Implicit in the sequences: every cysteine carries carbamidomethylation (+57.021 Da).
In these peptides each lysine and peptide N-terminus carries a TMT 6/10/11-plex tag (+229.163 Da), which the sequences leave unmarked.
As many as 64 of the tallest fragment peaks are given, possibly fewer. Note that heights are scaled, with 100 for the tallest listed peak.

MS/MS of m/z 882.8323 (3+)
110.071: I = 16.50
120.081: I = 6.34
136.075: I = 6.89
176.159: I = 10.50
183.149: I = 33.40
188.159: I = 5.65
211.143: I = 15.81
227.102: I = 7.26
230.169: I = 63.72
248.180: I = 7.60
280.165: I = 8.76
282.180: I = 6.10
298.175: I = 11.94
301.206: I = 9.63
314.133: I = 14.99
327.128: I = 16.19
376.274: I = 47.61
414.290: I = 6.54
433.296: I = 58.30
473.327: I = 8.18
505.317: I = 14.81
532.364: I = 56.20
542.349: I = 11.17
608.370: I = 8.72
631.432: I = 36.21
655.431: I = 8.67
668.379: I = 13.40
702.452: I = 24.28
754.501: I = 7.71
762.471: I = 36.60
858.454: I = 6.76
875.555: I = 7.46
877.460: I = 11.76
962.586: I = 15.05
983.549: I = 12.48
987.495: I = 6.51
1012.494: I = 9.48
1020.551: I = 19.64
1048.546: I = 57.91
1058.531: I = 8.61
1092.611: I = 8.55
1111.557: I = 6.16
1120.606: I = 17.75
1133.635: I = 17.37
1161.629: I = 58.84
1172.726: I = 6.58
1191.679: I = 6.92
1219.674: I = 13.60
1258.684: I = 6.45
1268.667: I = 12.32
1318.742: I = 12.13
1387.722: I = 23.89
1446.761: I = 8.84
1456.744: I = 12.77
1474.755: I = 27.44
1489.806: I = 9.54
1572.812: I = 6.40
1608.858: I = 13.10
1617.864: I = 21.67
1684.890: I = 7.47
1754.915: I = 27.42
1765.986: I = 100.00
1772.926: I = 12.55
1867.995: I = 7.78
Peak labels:
int LP-28 183.149
int LP 211.143
int PE 227.102
tag ion 230.169
int SPI-18 280.165
int SPI 298.175
int PES 314.133
y1 376.274
y2 433.296
y3 532.364
y4 631.432
b2 702.452
y5 762.471
y6 875.555
b12-18(2+) 877.460
y7 962.586
a5 1020.551
b5 1048.546
a6 1133.635
b6 1161.629
y9 1172.726
b7 1258.684
b8 1387.722
a9 1446.761
b9-18 1456.744
b9 1474.755
b11 1684.890
b13-17 1867.995
Putative peptide: KDGCELPESPISIMVVGK, probability 99%
Modified residues: only the fixed ones; Formula: C108[13C]12H203N24[15N]3O34S2; Theoretical neutral mass: 2645.4741 Da; Mass error: +0.4 ppm; Intensity explained: 60%; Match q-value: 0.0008; Organism: Nematostella vectensis

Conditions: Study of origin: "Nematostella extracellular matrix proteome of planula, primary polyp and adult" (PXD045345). Species of origin: Nematostella vectensis. Recorded for this sample: material: decellularized mesoglea (extracellular matrix). For digestion, trypsin was used. Spectra from Q Exactive.